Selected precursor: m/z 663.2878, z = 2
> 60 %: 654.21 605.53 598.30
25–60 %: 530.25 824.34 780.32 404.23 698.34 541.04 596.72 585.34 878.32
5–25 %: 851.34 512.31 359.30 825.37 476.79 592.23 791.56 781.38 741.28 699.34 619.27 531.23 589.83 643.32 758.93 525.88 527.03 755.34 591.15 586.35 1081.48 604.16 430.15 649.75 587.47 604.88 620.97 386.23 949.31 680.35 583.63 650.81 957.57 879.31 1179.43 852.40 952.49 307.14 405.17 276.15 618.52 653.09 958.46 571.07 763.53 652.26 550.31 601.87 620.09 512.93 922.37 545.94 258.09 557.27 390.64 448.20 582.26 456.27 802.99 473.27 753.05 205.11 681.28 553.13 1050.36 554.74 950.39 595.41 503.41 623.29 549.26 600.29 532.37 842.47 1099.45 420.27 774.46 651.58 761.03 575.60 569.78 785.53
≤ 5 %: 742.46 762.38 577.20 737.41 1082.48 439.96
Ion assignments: 205.11 is b2; 258.09 is b3-H2O; 276.15 is b3; 307.14 is y2; 359.30 is b4-H2O; 386.23 is y3-H2O; 390.64 is y7-H3PO4++; 404.23 is y3; 405.17 is y3 13C; 420.27 is a5; 430.15 is b5-H2O; 448.20 is b5; 473.27 is y4-H3PO4; 476.79 is y9-H3PO4++; 512.31 is y10-H3PO4++; 525.88 is y9++; 530.25 is y5-H3PO4; 531.23 is y5-H3PO4 13C; 541.04 is y11-H3PO4++ or b11-H3PO4++; 553.13 is y4-H2O; 557.27 is a6; 585.34 is b6; 586.35 is b6 13C; 589.83 is y11++; 643.32 is y6-H3PO4; 654.21 is precursor-H2O++; 680.35 is b7-H2O; 698.34 is b7; 699.34 is b7 13C; 737.41 is b8-H2O; 741.28 is y6; 742.46 is y6 13C; 755.34 is b8; 780.32 is y7-H3PO4; 781.38 is y7-H3PO4 13C; 824.34 is b9-H3PO4; 825.37 is b9-H3PO4 13C; 851.34 is y8-H3PO4; 852.40 is y8-H3PO4 13C; 878.32 is y7; 879.31 is y7 13C; 922.37 is b9; 949.31 is y8; 950.39 is y8 13C; 952.49 is y9-H3PO4; 1050.36 is y9; 1081.48 is b11-H3PO4; 1082.48 is b11-H3PO4 13C; 1179.43 is b11
Plausible peptides:
1. FGATAHLGS[+79.9663]PC[+57.0215]K	confident
Modified residues: phosphorylation on S9 and carbamidomethylation on C11
Theoretical neutral mass: 1324.5635 Da
Error: -1.9 ppm
Backbone bonds with an ion: 11 of 11
Source protein: ATP-dependent RNA helicase DDX24 (Ddx24, Q9ESV0)

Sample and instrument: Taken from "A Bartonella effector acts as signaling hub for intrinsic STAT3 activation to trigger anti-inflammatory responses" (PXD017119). The sample derives from Mus musculus. Conditions of this sample: strain: JAWS II; extract: TiO2 phosphopeptide enrichment. Data acquired on LTQ Orbitrap Elite. The fragment scans are low resolution (about ±0.5 m/z).